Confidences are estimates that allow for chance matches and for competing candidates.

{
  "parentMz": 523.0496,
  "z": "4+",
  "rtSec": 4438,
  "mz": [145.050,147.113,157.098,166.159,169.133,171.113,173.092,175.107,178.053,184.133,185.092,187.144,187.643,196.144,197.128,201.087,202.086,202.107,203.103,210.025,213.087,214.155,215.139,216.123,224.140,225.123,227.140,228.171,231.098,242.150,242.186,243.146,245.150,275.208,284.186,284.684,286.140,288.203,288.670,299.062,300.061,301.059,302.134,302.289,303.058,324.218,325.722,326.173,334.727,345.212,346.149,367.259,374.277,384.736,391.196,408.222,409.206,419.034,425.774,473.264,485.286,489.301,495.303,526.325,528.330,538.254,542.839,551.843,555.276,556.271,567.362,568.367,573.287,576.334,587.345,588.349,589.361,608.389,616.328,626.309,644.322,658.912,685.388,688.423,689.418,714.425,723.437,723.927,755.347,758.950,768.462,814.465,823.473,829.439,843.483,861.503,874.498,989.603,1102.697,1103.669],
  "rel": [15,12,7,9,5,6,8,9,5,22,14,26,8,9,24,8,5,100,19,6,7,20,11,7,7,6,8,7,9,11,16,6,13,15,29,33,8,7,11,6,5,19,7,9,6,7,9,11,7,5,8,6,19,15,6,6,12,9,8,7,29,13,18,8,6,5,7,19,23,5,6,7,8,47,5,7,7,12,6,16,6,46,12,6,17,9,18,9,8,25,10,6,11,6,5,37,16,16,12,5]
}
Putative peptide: QLTTEAETILKTAISDVKK (confidence 0.99)
Modifications: none | Formula: C91H161N23O32 | Error: +0.7 ppm | Explained intensity: 53% | Species: Ectocarpus siliculosus | Measured neutral mass: 2088.169 Da | Order taken from the database: Q1-L2, T12-A13
Fragment matches: y1 at 147.11, y2 at 275.21, y3 at 374.28, y3++ at 187.64, y4 at 489.30, y5 at 576.33, y5++ at 288.67, y6 at 689.42, y6++ at 345.21, y8 at 861.50, y9 at 989.60, y9++ at 495.30, y10 at 1102.70, y10++ at 551.84, y11++ at 608.39, y12++ at 658.91, y13++ at 723.44, y14++ at 758.95, y15++ at 823.47, b2 at 242.15, b5 at 573.29, b6 at 644.32, y8-H2O at 843.48, y10-H2O++ at 542.84, y13-H2O++ at 714.43, y15-H2O++ at 814.47, b2-H2O at 224.14, b2-NH3 at 225.12, b3-NH3 at 326.17, b5-H2O at 555.28, b6-H2O at 626.31, b7-H2O at 755.35, a2 at 214.16, a6 at 616.33, int. TA at 173.09, int. TT-CO at 175.11, int. TT-H2O at 185.09, int. LT-CO at 187.14, int. LT-H2O at 197.13, int. EA at 201.09, int. TT at 203.10, int. TE-H2O at 213.09, int. LT at 215.14, int. VK at 228.17, int. TE at 231.10, int. LK at 242.19, int. TEA at 302.13

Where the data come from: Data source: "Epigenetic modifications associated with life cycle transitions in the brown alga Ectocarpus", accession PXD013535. The material is from Ectocarpus siliculosus. Sample conditions: strain: Ec32; material: histones from isolated nuclei; extract: acid-extracted histones, SDS-PAGE gel band, protease digest. Enzyme used for proteolysis: trypsin. The instrument was Q Exactive HF-X, and the fragmentation method was HCD.